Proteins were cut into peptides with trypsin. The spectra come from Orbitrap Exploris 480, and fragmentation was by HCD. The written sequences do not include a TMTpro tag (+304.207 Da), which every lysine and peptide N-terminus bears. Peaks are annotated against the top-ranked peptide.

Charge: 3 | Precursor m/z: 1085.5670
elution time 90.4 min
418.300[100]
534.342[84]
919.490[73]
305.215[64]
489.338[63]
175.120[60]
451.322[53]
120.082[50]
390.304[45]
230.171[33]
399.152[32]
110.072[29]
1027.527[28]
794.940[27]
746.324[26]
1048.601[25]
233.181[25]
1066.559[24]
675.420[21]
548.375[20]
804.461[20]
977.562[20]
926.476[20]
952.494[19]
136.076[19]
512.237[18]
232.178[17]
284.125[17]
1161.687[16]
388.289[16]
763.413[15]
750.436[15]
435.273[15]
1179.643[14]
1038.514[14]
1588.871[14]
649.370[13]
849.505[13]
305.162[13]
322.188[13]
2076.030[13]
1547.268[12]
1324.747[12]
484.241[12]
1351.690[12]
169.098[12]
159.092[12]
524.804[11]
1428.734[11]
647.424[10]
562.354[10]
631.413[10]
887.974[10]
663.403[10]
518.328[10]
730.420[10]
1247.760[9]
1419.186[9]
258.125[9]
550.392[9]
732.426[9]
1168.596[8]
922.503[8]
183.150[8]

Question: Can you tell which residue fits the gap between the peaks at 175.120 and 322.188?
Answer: The spacing of 147.068 matches phenylalanine (F), whose residue mass is 147.068.

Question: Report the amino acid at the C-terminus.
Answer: Arginine [R].

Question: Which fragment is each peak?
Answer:
m/z 175.120: y1
m/z 322.188: y2
m/z 435.273: y3
m/z 534.342: y4
m/z 649.370: y5
m/z 763.413: y6
m/z 926.476: y7
m/z 1027.527: y8
m/z 730.420: y9++
m/z 1588.871: y10
m/z 794.940: y10++
m/z 887.974: y12++
m/z 952.494: y13++
m/z 2076.030: y15
m/z 1038.514: y15++
m/z 1168.596: y17++
m/z 1419.186: y21++
m/z 418.300: b1
m/z 489.338: b2
m/z 675.420: b3
m/z 804.461: b4
m/z 919.490: b5
m/z 1066.559: b6
m/z 1179.643: b7
m/z 1351.690: b9
m/z 305.162: y2-NH3
m/z 390.304: a1
m/z 647.424: a3
m/z 258.125: int AW
m/z 562.354: int EK
m/z 663.403: int EKT
m/z 120.082: immonium F
m/z 136.076: immonium Y
m/z 159.092: immonium W
m/z 305.215: whole tag

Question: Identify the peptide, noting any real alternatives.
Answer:
1. IAWEDFLGDEADEKTYNDVLFR (confidence 99%)

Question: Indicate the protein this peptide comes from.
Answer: Claudin domain-containing protein 1 (Cldnd1, Q9CQX5), residues 49 to 70.

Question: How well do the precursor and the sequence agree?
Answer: That is an error of +11.2 ppm, since the calculated m/z is 1085.5549.

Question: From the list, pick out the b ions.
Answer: b1, b2, b3, b4, b5, b6, b7 and b9.